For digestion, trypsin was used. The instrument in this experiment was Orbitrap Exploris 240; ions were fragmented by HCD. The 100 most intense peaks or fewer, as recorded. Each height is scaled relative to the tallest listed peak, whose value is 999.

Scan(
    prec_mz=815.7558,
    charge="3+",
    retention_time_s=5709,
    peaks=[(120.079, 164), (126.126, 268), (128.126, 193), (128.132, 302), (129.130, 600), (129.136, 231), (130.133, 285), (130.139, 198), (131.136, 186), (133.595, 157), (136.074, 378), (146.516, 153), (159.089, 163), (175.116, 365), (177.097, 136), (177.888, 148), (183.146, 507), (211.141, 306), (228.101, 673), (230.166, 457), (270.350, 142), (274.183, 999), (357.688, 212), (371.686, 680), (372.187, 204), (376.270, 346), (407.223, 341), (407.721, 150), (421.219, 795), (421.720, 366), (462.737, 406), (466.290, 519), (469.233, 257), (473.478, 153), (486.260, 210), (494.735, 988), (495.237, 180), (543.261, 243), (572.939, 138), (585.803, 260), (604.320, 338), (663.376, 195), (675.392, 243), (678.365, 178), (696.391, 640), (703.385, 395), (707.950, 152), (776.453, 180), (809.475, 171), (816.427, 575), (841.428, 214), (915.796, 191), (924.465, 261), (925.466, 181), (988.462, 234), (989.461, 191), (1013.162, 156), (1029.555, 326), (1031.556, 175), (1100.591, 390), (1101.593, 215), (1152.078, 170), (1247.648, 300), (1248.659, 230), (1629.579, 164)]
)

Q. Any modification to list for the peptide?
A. Yes, specifically a TMT 6/10/11-plex tag on the N-terminus, oxidation on M3 and oxidation on M6.

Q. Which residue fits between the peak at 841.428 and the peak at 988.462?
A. A residue mass of 147.035, that of methionine (M) with oxidation, matches the observed gap of 147.034.

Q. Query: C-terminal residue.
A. R (arginine).

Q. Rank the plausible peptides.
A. [+229.1629]-VHM[+15.9949]EVM[+15.9949]PLFAGYLPLPDVR (confidence 0.99)

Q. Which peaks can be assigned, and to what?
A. 120.08 = imm. F, 126.13 = reporter ion, 128.13 = reporter ion, 128.13 = reporter ion, 129.13 = reporter ion, 129.14 = reporter ion, 130.13 = reporter ion, 130.14 = reporter ion, 131.14 = reporter ion, 136.07 = imm. Y, 175.12 = y1, 183.15 = int(PL-28), 211.14 = int(PL), 230.17 = tag ion, 274.18 = y2, 371.69 = b4^2, 372.19 = b4^2 13C, 421.22 = b5^2, 421.72 = b5^2 13C, 466.29 = b2, 469.23 = y4-17, 486.26 = y4, 494.74 = b6^2, 495.24 = b6^2 13C, 543.26 = b7^2, 678.37 = b4-64, 696.39 = y6, 809.48 = y7, 841.43 = b5, 924.47 = b6-64, 925.47 = b6-64 13C, 988.46 = b6, 989.46 = b6 13C, 1029.56 = y9, 1100.59 = y10, 1101.59 = y10 13C, 1247.65 = y11, 1248.66 = y11 13C

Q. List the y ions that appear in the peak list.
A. y1, y2, y4, y6, y7, y9, y10 and y11.